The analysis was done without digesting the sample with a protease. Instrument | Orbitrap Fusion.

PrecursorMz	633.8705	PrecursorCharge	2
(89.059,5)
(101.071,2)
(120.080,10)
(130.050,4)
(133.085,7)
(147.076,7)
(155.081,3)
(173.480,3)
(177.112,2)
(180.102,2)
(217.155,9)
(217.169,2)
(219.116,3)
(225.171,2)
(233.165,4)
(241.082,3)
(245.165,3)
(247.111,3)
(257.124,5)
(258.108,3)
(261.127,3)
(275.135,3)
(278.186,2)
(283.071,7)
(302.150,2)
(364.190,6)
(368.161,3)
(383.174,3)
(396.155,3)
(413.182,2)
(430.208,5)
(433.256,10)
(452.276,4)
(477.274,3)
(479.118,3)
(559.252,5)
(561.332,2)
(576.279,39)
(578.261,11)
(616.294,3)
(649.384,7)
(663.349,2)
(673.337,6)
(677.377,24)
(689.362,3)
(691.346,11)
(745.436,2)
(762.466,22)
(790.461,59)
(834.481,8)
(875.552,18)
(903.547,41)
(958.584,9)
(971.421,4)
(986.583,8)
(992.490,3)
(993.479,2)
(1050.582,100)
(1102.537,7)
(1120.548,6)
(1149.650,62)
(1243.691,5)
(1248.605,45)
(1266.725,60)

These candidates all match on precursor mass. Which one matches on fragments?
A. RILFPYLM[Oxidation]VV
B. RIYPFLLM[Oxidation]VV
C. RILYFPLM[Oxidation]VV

Option B. Match counts for b and y ions: 8 for A, 11 for B and 8 for C.

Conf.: almost certain
Fragment ions: {"imm. F": 120.080, "y(2)": 217.155, "internal-M[Oxidation]V-CO": 219.116, "internal-M[Oxidation]V": 247.111, "internal-LM[Oxidation]": 261.127, "y(3)": 364.190, "b(3)": 433.256, "b(7) 2+": 452.276, "y(4)": 477.274, "a(5)": 649.384, "b(5)": 677.377, "a(6)": 762.466, "b(6)": 790.461, "y(7)": 834.481, "a(7)": 875.552, "b(7)": 903.547, "b(8)-CH4SO": 986.583, "b(8)": 1050.582, "b(9)": 1149.650, "prec": 1266.725}